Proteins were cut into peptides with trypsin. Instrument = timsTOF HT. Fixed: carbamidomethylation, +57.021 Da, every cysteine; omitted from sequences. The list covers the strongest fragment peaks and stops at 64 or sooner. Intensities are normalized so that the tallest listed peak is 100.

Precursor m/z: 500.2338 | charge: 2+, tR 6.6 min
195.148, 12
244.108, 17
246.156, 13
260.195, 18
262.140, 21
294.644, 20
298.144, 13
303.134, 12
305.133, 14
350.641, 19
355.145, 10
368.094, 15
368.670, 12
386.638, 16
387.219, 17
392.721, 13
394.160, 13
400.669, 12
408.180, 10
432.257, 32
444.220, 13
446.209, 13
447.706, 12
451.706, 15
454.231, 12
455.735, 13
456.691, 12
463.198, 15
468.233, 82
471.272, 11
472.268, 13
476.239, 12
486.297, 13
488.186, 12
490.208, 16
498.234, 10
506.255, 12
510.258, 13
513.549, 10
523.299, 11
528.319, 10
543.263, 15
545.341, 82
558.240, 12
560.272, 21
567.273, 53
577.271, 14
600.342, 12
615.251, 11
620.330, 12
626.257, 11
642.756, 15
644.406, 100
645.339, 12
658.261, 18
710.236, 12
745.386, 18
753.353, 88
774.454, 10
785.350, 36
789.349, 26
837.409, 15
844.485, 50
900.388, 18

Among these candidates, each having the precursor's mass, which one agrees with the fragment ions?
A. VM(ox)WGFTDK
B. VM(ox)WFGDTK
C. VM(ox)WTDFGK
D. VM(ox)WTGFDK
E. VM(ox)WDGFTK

Answer: A
Matched b and y ions stand at 6 for A, 3 for B, 3 for C, 4 for D and 3 for E.

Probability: 99%
Matched peaks: 262.14 y2; 368.67 y6-NH3(2+); 468.23 prec-CH4SO(2+); 490.21 b4; 510.26 y4; 567.27 y5; 753.35 y6; 789.35 b7-CH4SO; 900.39 y7